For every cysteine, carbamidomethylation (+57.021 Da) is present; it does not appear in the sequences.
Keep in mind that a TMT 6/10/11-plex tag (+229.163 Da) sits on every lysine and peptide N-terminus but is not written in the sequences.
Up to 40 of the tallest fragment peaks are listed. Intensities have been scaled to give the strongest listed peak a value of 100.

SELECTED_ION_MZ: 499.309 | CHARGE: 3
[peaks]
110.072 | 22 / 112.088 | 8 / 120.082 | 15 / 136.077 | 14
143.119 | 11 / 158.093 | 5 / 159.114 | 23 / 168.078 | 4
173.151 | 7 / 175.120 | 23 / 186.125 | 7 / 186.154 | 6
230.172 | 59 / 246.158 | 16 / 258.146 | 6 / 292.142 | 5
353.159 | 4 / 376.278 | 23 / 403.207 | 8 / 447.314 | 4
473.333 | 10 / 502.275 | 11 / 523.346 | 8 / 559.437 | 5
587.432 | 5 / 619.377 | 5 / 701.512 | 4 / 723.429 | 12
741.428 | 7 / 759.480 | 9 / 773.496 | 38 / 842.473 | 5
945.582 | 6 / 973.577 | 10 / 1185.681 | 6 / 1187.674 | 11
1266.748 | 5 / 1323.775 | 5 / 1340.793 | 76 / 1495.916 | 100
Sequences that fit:
#1 KADAEFK (prob. 0.98)
Chemical formula: C60[13C]12H117N12[15N]3O18
Explained intensity: 46%
Backbone bonds with an ion: 4 of 6
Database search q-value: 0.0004
Order taken from the database: A2-D3, A4-E5
Peaks accounted for: 120.082 imm. F; 230.172 intact tag; 376.278 y1+; 523.346 y2+; 559.437 a1+; 587.432 b1+; 723.429 y4+; 773.496 b3+; 945.582 a5+; 973.577 b5+; 1495.916 parent+

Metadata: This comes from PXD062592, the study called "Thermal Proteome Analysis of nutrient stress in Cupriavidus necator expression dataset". The material is from Cupriavidus necator H16. Sample details: strain: H16; material: cells. For digestion, trypsin was used. Analysis was carried out on Q Exactive. Peaks come from MaxQuant's processed lists, in which most multiply charged fragments are given as 1+.